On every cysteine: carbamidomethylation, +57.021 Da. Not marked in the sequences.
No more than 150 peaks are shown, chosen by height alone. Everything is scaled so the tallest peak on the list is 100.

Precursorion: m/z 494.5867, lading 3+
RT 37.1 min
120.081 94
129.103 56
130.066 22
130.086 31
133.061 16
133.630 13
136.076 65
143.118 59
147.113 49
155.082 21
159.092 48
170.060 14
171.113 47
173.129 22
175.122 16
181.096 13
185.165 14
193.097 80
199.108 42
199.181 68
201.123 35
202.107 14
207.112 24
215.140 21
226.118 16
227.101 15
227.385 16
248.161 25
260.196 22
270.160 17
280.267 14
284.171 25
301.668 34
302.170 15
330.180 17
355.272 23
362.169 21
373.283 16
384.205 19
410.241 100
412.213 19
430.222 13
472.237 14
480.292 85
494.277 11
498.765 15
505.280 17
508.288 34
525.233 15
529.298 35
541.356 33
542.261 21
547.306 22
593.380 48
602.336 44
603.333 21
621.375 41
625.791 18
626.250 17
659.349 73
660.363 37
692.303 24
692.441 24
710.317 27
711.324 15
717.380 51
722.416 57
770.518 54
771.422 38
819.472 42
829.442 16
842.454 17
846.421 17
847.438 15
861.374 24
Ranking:
1) TPYYQGIGPAWTK [secure]
Mass error: +2.2 ppm
Bond coverage: 10 of 12
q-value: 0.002
Fragment annotation: y6 = 659.349; imm. Y = 136.076; y1-H2O = 129.103; y1 = 147.113; imm. W = 159.092; a2 = 171.113; y5 = 602.336; b2 = 199.108; y5 2+ = 301.668; y1-NH3 = 130.086; b6 = 710.317; y2 = 248.161; b6-H2O = 692.303; b3 = 362.169; y6 2+ = 330.180; y4 = 505.280; y8 = 829.442; int. GPA = 226.118; b6 13C = 711.324; y5 2+ 13C = 302.170; b4 = 525.233; b2-H2O = 181.096

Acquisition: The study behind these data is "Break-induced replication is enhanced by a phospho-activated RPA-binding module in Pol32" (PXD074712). The study's record names Escherichia coli and Saccharomyces cerevisiae. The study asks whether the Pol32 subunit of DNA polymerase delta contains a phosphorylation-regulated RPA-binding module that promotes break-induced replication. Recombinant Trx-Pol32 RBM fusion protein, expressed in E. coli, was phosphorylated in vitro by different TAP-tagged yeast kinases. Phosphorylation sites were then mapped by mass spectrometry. Conditions of this sample: material: recombinant Trx-Pol32 RBM (aa 248-264) fusion protein expressed in E. coli; treatment: in vitro kinase reaction with TAP-tagged Cdc5. Enzymatic digestion was performed using trypsin. Acquisition details: instrument Orbitrap Exploris 480, fragmentation HCD.